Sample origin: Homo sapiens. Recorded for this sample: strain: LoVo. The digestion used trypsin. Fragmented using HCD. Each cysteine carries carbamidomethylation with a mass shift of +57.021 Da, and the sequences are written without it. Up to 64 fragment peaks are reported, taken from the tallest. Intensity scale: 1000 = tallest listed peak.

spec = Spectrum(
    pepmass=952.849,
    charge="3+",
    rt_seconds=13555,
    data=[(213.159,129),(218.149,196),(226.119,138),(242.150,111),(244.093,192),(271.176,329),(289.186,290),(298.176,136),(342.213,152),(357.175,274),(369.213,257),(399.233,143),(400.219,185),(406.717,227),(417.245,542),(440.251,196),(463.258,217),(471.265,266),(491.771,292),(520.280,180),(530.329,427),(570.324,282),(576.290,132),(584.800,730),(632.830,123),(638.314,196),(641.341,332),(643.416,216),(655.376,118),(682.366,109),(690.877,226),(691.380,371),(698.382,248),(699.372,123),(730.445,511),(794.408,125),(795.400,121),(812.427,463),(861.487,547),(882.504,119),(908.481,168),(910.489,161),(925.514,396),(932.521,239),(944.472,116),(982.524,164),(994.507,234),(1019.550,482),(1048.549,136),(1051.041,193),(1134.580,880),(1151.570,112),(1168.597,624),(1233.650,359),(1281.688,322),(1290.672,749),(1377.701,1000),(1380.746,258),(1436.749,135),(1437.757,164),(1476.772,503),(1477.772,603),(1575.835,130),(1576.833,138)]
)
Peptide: [+43.0058]-VKAEVQNLGGELVVSGVDSAMSLIQAAK
Probability correct: 99%
Modified residues: carbamylation on the N-terminus; Formula: C122H210N34O42S; Calculated monoisotopic mass: 2855.5063 Da; Backbone bonds with an ion: 24 of 27; Source protein: Catenin alpha-1 (CTNNA1, P35221); Position in protein: 796-823; Taxon: Homo sapiens; Observed mass: 2855.525 Da
Peak assignments: [(218.15, "y2+"), (289.19, "y3+"), (417.25, "y4+"), (530.33, "y5+"), (643.42, "y6+"), (730.45, "y7+"), (861.49, "y8+"), (932.52, "y9+"), (1019.55, "y10+"), (1134.58, "y11+"), (1233.65, "y12+"), (1290.67, "y13+"), (1377.70, "y14+"), (1476.77, "y15+"), (1575.84, "y16+"), (271.18, "b2+"), (342.21, "b3+"), (570.32, "b5+"), (698.38, "b6+"), (812.43, "b7+"), (406.72, "b7++"), (925.51, "b8+"), (463.26, "b8++"), (982.52, "b9+"), (491.77, "b9++"), (520.28, "b10++"), (1168.60, "b11+"), (584.80, "b11++"), (1281.69, "b12+"), (641.34, "b12++"), (1380.75, "b13+"), (690.88, "b13++"), (399.23, "y4-H2O+"), (400.22, "y4-NH3+"), (794.41, "b7-H2O+"), (795.40, "b7-NH3+"), (908.48, "b8-NH3+"), (1151.57, "b11-NH3+"), (576.29, "b11-NH3++"), (632.83, "b12-NH3++"), (682.37, "b13-NH3++"), (213.16, "int LV"), (242.15, "int IQ"), (244.09, "int GGE"), (357.18, "int EVQ"), (691.38, "b13++ M+1"), (1477.77, "y15+ M+1"), (1576.83, "y16+ M+1")]